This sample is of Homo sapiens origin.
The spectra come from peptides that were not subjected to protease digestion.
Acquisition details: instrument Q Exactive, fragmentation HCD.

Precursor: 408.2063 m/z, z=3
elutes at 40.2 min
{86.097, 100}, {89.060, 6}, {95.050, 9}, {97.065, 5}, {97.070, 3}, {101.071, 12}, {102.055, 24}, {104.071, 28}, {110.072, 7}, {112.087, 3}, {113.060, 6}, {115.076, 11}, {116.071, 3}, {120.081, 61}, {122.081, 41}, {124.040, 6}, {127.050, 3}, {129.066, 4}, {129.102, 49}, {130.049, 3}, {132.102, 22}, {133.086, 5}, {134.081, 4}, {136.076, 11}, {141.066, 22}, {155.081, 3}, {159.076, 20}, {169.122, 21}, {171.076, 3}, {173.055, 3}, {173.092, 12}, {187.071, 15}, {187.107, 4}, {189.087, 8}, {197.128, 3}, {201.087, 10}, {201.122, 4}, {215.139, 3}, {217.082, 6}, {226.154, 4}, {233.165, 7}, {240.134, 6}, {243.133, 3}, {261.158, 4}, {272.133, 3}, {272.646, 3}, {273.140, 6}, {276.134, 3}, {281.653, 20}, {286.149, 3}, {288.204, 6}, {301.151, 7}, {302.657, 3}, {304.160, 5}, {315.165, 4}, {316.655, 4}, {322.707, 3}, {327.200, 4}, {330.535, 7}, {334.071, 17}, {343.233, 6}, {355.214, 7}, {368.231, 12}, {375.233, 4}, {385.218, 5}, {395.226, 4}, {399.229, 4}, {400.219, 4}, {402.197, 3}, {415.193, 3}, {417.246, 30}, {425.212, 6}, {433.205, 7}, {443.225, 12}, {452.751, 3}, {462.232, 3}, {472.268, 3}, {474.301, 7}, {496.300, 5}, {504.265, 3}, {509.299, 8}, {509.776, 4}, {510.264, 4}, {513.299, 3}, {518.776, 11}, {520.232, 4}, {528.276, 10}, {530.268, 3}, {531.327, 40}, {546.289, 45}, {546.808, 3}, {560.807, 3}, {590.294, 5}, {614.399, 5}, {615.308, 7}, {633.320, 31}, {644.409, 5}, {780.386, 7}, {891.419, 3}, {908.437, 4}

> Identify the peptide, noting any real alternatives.
GEKQFSEERI
Confidence in the match: 99%
Not ruled out: none

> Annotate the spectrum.
86.097,imm L/I
120.081,imm F
546.289,y4
633.320,y5
417.246,y3
102.055,imm E
132.102,y1
159.076,a2
187.071,b2
443.225,b4
101.071,imm Q
518.776,y8++
528.276,y4-H2O
189.087,int. SE-CO
615.308,y5-H2O
780.386,y6
425.212,b4-H2O
288.204,y2
217.082,int. SE
590.294,b5
510.264,y8-NH3++
315.165,b3
400.219,y3-NH3
286.149,int. ER
415.193,int. EER
112.087,imm R-NH3
276.134,int. QF
891.419,y7-NH3

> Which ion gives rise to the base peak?
m/z 86.097 is due to imm L/I, that is, the immonium ion of leucine or isoleucine.

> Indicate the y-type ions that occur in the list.
y1, y2, y3, y4, y5, y6 and y8.

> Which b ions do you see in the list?
b2, b3, b4 and b5.

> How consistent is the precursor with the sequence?
Expected m/z 408.2069; deviation -1.5 ppm.